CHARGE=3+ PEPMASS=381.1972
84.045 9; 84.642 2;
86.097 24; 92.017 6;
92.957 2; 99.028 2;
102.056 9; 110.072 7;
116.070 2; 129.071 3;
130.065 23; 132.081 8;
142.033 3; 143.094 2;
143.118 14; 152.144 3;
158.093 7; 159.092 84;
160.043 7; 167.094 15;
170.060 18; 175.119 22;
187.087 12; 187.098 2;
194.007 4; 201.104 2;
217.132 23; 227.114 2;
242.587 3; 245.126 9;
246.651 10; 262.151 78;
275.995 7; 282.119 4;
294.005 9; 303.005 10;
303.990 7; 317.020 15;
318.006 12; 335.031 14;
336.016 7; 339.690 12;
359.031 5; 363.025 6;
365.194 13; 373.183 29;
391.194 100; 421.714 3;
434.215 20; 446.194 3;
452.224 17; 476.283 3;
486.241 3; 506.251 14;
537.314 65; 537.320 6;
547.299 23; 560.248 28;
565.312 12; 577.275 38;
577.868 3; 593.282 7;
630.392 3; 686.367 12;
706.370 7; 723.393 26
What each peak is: 175.119 -> y1; 262.151 -> y2; 391.194 -> y3; 577.275 -> y4; 486.241 -> y7++; 365.194 -> b3; 452.224 -> b4; 565.312 -> b5; 158.093 -> y1-NH3; 245.126 -> y2-NH3; 373.183 -> y3-H2O; 187.098 -> y3-H2O++; 560.248 -> y4-NH3; 434.215 -> b4-H2O; 547.299 -> b5-H2O; 143.118 -> a2; 537.314 -> a5; 282.119 -> int. H[Carbamidomethyl]S; 84.045 -> immonium E-H2O; 86.097 -> immonium L/I; 102.056 -> immonium E; 110.072 -> immonium H; 159.092 -> immonium W
Leading candidate: GIH[Carbamidomethyl]SLWESR
Estimated probability: 0.55
Runners-up: [Carbamidomethyl]-GIHSLWESR [0.35]
The peaks do not settle the modification site.

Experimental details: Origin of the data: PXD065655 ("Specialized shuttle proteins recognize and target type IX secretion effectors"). Derived from Flavobacterium johnsoniae. The sample: strain: CJ1827 (streptomycin-resistant derivative of ATCC 17061); material: cell lysate; medium: Casitone Yeast Extract (CYE); extract: anti-GFP co-immunoprecipitation after DSSO cross-linking. Digestion enzyme: trypsin. Instrument: Q Exactive Plus. These are deconvoluted peaks, so an ion of higher charge, the precursor included, can appear at its 1+ m/z.